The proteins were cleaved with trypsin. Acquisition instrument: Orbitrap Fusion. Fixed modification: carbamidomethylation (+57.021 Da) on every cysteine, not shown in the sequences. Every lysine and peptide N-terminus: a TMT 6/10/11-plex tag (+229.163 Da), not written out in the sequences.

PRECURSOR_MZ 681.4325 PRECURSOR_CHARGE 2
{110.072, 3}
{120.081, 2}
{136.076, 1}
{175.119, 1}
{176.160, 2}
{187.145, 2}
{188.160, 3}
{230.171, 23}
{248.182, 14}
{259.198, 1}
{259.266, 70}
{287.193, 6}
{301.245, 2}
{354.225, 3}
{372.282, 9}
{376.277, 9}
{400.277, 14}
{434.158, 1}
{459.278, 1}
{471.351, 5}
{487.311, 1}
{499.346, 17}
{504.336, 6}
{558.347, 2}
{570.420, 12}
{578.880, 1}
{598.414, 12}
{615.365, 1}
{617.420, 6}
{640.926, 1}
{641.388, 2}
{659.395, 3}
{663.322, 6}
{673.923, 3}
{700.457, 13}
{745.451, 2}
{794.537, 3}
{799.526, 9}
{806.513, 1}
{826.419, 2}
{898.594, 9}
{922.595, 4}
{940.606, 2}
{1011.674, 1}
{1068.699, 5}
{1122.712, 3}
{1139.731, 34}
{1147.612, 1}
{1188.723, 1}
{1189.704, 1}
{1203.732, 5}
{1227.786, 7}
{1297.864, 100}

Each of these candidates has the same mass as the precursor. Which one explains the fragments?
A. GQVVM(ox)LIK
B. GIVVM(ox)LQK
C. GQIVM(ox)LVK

Answer: B
Matches among the b and y ions: 2 for A, 8 for B and 2 for C.

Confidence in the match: secure, 99%
Fragment annotation:
| m/z | ion |
|---|---|
| 376.277 | y1 |
| 504.336 | y2 |
| 617.420 | y3 |
| 287.193 | b1 |
| 400.277 | b2 |
| 499.346 | b3 |
| 598.414 | b4 |
| 745.451 | b5 |
| 487.311 | y2-NH3 |
| 700.457 | y4-CH4SO |
| 799.526 | y5-CH4SO |
| 898.594 | y6-CH4SO |
| 1011.674 | y7-CH4SO |
| 794.537 | b6-CH4SO |
| 922.595 | b7-CH4SO |
| 259.198 | a1 |
| 372.282 | a2 |
| 471.351 | a3 |
| 570.420 | a4 |
| 230.171 | cleaved tag |